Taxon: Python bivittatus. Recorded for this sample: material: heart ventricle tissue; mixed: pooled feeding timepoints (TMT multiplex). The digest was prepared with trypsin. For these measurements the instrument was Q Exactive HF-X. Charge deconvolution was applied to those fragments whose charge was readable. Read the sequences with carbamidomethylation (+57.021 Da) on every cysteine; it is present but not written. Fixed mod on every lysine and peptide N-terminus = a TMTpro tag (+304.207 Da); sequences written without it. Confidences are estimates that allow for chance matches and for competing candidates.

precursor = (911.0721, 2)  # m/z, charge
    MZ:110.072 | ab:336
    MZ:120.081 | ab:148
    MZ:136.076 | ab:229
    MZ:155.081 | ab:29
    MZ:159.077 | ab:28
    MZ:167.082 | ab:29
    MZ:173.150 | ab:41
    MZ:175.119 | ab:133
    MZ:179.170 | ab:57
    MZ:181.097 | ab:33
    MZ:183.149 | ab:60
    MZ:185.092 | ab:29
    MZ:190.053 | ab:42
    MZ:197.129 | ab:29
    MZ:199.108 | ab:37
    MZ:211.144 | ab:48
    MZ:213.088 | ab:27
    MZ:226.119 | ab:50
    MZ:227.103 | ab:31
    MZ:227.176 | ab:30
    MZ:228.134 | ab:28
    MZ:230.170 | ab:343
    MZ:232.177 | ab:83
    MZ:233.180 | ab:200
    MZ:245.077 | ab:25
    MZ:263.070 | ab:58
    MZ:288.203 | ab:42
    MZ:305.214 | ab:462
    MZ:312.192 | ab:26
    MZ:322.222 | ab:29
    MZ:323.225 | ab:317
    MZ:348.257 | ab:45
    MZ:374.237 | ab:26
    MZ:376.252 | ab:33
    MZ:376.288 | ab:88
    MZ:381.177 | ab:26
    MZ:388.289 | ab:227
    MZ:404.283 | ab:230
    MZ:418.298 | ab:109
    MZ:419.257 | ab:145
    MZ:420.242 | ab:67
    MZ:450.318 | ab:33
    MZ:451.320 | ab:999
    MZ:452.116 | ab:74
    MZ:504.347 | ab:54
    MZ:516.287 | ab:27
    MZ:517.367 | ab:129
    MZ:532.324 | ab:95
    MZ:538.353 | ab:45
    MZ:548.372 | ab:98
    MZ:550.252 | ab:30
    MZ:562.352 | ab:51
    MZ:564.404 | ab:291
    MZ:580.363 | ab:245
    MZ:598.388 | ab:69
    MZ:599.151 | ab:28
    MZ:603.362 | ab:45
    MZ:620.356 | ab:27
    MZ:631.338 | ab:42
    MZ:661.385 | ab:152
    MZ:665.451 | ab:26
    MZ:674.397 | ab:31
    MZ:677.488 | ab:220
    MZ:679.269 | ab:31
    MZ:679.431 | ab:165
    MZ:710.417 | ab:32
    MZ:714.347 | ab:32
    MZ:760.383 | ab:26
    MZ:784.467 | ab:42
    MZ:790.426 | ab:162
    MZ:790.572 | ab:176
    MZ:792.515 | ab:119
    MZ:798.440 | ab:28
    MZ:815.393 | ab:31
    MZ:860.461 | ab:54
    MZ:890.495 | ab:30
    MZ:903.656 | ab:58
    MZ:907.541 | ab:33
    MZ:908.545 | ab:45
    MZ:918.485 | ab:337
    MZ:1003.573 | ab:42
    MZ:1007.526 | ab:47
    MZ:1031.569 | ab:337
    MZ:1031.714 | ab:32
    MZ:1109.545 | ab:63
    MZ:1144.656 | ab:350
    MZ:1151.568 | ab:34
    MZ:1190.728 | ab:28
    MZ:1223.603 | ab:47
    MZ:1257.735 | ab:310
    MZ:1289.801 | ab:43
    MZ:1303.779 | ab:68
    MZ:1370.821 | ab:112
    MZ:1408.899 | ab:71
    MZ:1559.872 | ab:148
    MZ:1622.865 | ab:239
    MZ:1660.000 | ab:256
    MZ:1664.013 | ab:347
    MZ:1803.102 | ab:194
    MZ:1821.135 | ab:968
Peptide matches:
* NLEEQILLIK | 99%
Elemental formula: C71[13C]14H147N15[15N]4O23 | Calculated mass: 1820.1268 Da | Error: +1.5 ppm | Intensity explained: 44% | Bonds covered: 9 of 9 | From protein: Syncoilin (SYNC, A0A9F3QUJ2)
Marked peaks:
cleaved tag	305.214
b1	419.257
y1	451.320
a2	504.347
y2	564.404
b3	661.385
y3	677.488
b4	790.426
y4	790.572
a5	890.495
y5	903.656
b5	918.485
a6	1003.573
b6	1031.569
y6	1031.714
b7	1144.656
b8	1257.735
y8	1289.801
b9	1370.821
p	1821.135